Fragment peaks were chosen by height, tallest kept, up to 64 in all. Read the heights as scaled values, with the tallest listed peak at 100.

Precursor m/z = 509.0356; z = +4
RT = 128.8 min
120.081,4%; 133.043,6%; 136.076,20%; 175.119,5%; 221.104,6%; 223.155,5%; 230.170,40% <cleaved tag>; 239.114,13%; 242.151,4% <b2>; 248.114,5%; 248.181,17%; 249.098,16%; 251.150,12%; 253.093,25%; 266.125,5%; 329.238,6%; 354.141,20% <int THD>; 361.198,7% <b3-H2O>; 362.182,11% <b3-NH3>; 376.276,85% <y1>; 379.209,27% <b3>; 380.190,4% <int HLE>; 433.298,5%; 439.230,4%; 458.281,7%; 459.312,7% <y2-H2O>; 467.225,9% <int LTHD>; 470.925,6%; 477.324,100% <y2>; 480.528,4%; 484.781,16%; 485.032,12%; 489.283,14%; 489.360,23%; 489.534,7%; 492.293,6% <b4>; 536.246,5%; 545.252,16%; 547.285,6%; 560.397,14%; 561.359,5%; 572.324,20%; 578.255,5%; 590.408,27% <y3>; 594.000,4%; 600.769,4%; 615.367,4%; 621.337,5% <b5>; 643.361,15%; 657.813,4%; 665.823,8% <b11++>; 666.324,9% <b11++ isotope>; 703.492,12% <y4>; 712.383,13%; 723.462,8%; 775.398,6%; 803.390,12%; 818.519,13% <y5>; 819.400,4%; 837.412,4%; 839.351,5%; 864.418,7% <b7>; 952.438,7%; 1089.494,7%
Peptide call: LQHLENELTHDIITK[TMT6plex]
Confidence in the match: near certain, 99%
Modifications: a TMT 6/10/11-plex tag on K15 | Monoisotopic mass: 2032.1156 Da | Mass error: -1.1 ppm | Explained intensity: 49% | Bonds covered: 10 of 14 | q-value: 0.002 | Protein's organism: Homo sapiens | Measured neutral mass: 2032.113 Da

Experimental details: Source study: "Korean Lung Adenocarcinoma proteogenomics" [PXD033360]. Species of origin: Homo sapiens. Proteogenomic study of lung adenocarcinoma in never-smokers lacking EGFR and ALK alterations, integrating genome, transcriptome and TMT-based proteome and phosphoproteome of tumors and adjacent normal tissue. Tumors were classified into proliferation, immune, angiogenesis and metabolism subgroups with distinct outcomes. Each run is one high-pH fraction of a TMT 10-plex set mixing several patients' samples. Sample conditions: material: lung tissue; clinical group: never-smoker lung adenocarcinoma without EGFR or ALK alteration; extract: tryptic peptides, high-pH reversed-phase fraction, global proteome; fraction: 22. Peptides were generated by digestion with trypsin. For these measurements the instrument was Q Exactive and fragmentation was done by HCD.